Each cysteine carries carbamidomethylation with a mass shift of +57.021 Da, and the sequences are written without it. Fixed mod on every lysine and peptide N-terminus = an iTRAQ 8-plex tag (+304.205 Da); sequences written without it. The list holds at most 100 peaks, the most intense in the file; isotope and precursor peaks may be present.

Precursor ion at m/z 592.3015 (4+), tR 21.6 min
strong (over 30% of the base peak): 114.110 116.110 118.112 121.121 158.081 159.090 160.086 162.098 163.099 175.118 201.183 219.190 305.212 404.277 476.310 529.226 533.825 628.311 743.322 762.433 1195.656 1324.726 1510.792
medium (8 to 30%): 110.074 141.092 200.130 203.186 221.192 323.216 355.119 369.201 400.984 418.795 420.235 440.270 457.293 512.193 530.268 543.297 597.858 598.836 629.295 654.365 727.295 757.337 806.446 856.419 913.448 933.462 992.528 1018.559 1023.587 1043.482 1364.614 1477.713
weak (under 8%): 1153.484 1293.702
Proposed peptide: VKDDEEEGLDVCGHR (prob. 99%)
Theoretical neutral mass: 2365.1793 Da
Mass error: -1.0 ppm
Share of listed intensity explained: 60%
Backbone bonds with an ion: 13 of 14
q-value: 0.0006
From protein: Galectin-3-binding protein (LGALS3BP, A0ABI7Y9R3)
Organism: Felis catus
Neutral mass: 2365.177 Da
Order not shown by the fragments: G13-H14
Annotation:
110.074: Imm-H
114.110: tag reporter
116.110: tag reporter
118.112: tag reporter
121.121: tag reporter
175.118: y(1)
305.212: intact tag
355.119: internal CGH
369.201: y(3)
404.277: b(1)
418.795: b(2)++
476.310: b(3)++
512.193: y(4)-NH3
529.226: y(4)
533.825: b(4)++
628.311: y(5)
654.365: b(6)-NH3++
743.322: y(6)
856.419: y(7)
913.448: y(8)
1153.484: y(10)-H2O
1195.656: b(5)
1324.726: b(6)
1510.792: b(8)

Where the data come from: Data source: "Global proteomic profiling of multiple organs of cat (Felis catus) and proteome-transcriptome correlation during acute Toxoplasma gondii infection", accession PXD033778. The sample was prepared from Felis catus. Sample conditions: time: 7 days post-infection. The digest was prepared with trypsin. Run on TripleTOF 5600.